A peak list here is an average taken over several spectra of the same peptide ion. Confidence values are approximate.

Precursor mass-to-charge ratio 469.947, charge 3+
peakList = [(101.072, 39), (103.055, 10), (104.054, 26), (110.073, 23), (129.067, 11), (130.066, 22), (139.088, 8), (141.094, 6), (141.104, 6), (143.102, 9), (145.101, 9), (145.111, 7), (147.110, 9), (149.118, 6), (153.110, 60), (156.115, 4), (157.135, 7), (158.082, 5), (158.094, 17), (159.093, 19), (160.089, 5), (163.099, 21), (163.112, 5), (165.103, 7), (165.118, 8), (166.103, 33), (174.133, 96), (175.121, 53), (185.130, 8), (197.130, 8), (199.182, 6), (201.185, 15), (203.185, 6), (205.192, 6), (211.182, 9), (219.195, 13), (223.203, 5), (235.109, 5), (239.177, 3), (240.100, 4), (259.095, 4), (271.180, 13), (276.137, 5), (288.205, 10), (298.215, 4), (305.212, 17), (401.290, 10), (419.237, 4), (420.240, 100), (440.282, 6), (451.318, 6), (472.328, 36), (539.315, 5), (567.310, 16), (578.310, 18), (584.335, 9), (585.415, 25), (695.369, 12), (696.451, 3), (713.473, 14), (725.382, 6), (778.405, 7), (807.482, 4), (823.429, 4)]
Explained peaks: {"b1": 420.240, "y1": 175.121, "imm. Q": 101.072, "y4": 472.328, "y5": 585.415, "y1-NH3": 158.094, "intact tag": 305.212, "b2": 567.310, "y6": 713.473, "y2-NH3": 271.180, "b3": 695.369, "y3": 401.290, "y2": 288.205, "a2": 539.315, "b4": 823.429, "int(LAL)": 298.215, "y6-NH3": 696.451}
Putative IDs: {"[iTRAQ8plex]-DFQQLALIR": "99%"}
Formula: C57[13C]7H106N17[15N]O17
Bond coverage: 8 of 8
From protein: Pantothenate synthetase (panC, P31663)
Position in protein: 152-160
Order taken from the database: none

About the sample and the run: Source species: Escherichia coli. Fragmentation used: HCD.